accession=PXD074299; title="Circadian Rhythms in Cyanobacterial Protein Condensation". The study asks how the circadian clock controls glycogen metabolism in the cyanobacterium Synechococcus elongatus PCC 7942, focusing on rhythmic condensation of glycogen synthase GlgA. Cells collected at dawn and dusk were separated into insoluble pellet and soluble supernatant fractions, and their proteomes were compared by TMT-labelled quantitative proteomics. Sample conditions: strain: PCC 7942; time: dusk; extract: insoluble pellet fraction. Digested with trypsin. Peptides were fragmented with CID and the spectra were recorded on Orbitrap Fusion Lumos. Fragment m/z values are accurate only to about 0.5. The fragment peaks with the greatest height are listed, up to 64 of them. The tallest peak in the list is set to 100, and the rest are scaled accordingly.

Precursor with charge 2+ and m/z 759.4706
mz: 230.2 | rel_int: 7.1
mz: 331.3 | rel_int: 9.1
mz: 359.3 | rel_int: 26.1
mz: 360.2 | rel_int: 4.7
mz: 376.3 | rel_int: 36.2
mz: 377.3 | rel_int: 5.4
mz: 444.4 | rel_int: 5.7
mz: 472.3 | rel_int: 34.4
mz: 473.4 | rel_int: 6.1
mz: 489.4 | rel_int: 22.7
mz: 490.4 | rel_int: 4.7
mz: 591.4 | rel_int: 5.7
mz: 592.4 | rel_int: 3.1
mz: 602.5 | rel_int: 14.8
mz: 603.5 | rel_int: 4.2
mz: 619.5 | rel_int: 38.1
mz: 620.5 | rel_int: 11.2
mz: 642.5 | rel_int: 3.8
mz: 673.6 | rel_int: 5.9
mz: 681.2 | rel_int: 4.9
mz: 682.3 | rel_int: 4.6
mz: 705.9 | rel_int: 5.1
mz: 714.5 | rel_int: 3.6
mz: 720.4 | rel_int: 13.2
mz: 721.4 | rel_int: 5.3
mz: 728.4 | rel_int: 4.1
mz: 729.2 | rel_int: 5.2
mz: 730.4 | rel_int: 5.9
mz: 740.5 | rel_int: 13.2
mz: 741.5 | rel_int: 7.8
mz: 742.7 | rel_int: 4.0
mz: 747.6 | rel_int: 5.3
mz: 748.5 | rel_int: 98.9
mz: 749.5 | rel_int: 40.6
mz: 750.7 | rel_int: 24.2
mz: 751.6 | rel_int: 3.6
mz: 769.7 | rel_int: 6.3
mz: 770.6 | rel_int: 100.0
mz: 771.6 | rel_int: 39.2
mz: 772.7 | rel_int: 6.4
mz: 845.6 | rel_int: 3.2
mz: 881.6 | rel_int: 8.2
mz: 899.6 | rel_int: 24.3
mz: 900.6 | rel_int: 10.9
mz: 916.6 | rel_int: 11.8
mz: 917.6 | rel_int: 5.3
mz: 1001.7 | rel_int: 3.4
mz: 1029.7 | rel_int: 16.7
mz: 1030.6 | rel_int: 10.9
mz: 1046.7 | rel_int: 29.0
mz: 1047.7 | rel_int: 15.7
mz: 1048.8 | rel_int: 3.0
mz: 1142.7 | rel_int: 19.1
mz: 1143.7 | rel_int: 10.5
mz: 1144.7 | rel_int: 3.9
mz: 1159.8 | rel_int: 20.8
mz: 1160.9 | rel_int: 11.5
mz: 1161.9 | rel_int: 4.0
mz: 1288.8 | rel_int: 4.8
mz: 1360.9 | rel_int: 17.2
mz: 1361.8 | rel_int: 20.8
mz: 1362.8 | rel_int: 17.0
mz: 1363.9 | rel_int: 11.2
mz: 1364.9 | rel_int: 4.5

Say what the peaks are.
331.3 a1; 359.3 b1; 360.2 b1 13C; 376.3 y1; 377.3 y1 13C; 444.4 a2; 472.3 b2; 473.4 b2 13C; 489.4 y2; 490.4 y2 13C; 591.4 a3; 602.5 y3; 603.5 y3 13C; 619.5 b3; 620.5 b3 13C; 673.6 y4; 730.4 b4-H2O; 748.5 b4; 749.5 b4 13C; 770.6 y5; 771.6 y5 13C; 845.6 b5; 881.6 y6-H2O; 899.6 y6; 900.6 y6 13C; 916.6 b6; 917.6 b6 13C; 1001.7 a7; 1029.7 b7 or y7-NH3; 1046.7 y7; 1047.7 y7 13C; 1142.7 b8; 1143.7 b8 13C; 1159.8 y8; 1160.9 y8 13C

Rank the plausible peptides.
(tmt)-ELFEPALIK(tmt)
How sure: 0.99

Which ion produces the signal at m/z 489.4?
m/z 489.4 represents y2, namely the last 2 residues (IK), charge 1+.